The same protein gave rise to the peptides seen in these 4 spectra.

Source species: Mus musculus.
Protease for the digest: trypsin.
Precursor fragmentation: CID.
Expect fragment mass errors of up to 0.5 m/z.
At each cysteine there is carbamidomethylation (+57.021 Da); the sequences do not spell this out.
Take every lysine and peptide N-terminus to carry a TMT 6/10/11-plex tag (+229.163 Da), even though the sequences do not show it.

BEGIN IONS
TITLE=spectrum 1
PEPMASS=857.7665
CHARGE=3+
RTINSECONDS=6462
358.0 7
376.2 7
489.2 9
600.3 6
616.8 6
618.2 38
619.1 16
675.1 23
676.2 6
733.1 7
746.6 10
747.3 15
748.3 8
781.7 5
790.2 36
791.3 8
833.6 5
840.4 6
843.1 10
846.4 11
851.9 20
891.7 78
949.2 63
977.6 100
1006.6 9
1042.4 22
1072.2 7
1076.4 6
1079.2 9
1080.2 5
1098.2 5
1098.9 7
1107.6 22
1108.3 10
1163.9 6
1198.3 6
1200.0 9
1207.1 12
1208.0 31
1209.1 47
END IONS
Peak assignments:
* 376.2 = y1 +K
* 489.2 = y2 +L
* 618.2 = y3 +E
* 846.4 = y5 +LD
* 1076.4 = y7 +TE
* 616.8 = y8++ +R
* 747.3 = y10++ +FL
* 891.7 = y12++ +CE
* 949.2 = y13++ +D
* 1006.6 = y14++ +D
* 1072.2 = y15++ +M
* 1107.6 = y16++ +A
* 358.0 = b1 +Q
* 675.1 = b4 +AMD
* 790.2 = b5 +D
* 1079.2 = b7 +CE
* 977.6 = b14++
* 1042.4 = b15++ +E
* 600.3 = y3-H2O
* 851.9 = precursor-H2O+++
* 619.1 = y3 M+1
* 676.2 = b4 M+1
* 791.3 = b5 M+1
* 1080.2 = b7 M+1
Proposed peptide: QAMDDCEFLRTELDELK (confidence 99%)

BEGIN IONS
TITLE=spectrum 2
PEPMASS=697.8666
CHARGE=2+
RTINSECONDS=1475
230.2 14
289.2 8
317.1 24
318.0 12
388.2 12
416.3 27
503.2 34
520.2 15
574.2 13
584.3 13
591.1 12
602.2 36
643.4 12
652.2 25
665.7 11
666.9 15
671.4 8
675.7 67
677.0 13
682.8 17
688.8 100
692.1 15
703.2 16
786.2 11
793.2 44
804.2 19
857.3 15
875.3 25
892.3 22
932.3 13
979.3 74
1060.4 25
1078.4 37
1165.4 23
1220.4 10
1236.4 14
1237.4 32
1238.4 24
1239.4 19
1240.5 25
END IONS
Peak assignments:
* 520.2 = y4
* 591.1 = y5 +A
* 692.1 = y6 +T
* 793.2 = y7 +T
* 892.3 = y8 +V
* 979.3 = y9 +S
* 1078.4 = y10 +V
* 317.1 = b1 +S
* 416.3 = b2 +V
* 503.2 = b3 +S
* 602.2 = b4 +V
* 703.2 = b5 +T
* 804.2 = b6 +T
* 875.3 = b7 +A
* 932.3 = b8 +G
* 1060.4 = b9 +Q
* 1220.4 = b10 +C
* 584.3 = b4-H2O
* 857.3 = b7-H2O
* 289.2 = a1
* 388.2 = a2
* 574.2 = a4 or y5-NH3
* 688.8 = precursor-H2O++
Proposed peptide: SVSVTTAGQCR (confidence 99%)

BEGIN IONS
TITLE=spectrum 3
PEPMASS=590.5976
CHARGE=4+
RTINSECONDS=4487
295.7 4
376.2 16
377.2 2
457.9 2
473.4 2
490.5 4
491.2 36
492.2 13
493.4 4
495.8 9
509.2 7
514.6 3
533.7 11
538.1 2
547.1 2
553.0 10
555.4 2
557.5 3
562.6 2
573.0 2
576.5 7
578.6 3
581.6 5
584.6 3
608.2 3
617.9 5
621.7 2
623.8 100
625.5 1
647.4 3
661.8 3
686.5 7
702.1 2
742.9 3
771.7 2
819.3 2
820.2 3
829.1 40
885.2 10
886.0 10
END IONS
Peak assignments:
* 376.2 = y1 +K
* 491.2 = y2 +D
* 295.7 = y3++ +V
* 623.8 = y9++
* 493.4 = b5++
* 557.5 = b6++ +Q
* 742.9 = b9++ +EEL
* 829.1 = b11++ +GD
* 886.0 = b12++ +L
* 377.2 = y1 M+1
* 492.2 = y2 M+1
Proposed peptide: GLDIKQEELGDLVDK (confidence 99%)

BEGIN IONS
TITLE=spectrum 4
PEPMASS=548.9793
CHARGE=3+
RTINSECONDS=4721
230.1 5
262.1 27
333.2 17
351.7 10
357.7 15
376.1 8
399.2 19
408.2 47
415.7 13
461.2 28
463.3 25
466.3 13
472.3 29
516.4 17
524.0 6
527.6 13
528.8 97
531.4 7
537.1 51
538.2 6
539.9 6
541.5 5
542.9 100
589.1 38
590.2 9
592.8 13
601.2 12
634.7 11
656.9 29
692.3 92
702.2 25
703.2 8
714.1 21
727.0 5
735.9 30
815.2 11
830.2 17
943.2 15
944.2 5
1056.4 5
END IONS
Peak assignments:
* 262.1 = y2 +SR
* 333.2 = y3 +A
* 461.2 = y4 +Q
* 589.1 = y5 +Q
* 702.2 = y6 +L
* 351.7 = y6++
* 830.2 = y7 +Q
* 415.7 = y7++
* 466.3 = y8++ +T
* 601.2 = b4
* 714.1 = b5 +L
* 357.7 = b5++
* 815.2 = b6 +T
* 408.2 = b6++
* 943.2 = b7 +Q
* 472.3 = b7++
* 1056.4 = b8 +L
* 528.8 = b8++
* 592.8 = b9++ +Q
* 656.9 = b10++ +Q
* 692.3 = b11++ +A
* 735.9 = b12++ +S
* 399.2 = b6-H2O++
* 463.3 = b7-H2O++
* 727.0 = b12-H2O++
* 542.9 = precursor-H2O+++
* 590.2 = y5 M+1
* 703.2 = y6 M+1
* 944.2 = b7 M+1
Proposed peptide: GSLNLTQLQQASR (confidence 99%)

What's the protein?
Huntingtin-interacting protein 1 (Hip1, Q8VD75).

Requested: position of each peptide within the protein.
SVSVTTAGQCR (211-221), QAMDDCEFLRTELDELK (425-441), GLDIKQEELGDLVDK (763-777), GSLNLTQLQQASR (920-932).

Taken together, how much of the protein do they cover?
The covered part amounts to 56 of 1029 residues (5%).